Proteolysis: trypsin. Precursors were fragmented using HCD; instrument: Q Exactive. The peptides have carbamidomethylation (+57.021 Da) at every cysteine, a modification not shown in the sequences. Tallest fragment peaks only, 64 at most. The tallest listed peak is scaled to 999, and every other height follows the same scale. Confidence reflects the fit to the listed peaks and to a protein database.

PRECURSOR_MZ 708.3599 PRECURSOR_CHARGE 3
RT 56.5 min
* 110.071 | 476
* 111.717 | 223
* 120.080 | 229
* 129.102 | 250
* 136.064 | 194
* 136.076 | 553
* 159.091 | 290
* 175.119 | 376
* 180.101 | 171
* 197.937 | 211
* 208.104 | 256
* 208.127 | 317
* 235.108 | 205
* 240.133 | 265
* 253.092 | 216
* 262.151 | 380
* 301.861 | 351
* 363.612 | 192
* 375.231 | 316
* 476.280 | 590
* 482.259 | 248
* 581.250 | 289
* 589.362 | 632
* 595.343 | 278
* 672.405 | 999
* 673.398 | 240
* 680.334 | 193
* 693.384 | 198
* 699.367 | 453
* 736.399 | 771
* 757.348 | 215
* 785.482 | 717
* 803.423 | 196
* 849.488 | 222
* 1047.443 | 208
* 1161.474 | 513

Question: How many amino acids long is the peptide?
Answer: It contains 18 residues.

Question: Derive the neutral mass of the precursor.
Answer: 2122.058 Da [(m/z − 1.00728) × 3].

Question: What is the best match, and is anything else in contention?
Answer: WGIHSTYSDNLLM[Oxidation]LTLSR
ID confidence: confident, 99%

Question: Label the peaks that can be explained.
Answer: [(110.071, "H immonium"), (136.076, "Y immonium"), (159.091, "W immonium"), (175.119, "y1"), (262.151, "y2"), (375.231, "y3"), (476.280, "y4"), (581.250, "b10++"), (589.362, "y5"), (672.405, "y6-CH4SO"), (736.399, "y6"), (785.482, "y7-CH4SO"), (849.488, "y7"), (1047.443, "b9"), (1161.474, "b10")]

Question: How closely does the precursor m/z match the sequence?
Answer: The expected m/z is 708.3579, making the error +2.9 ppm.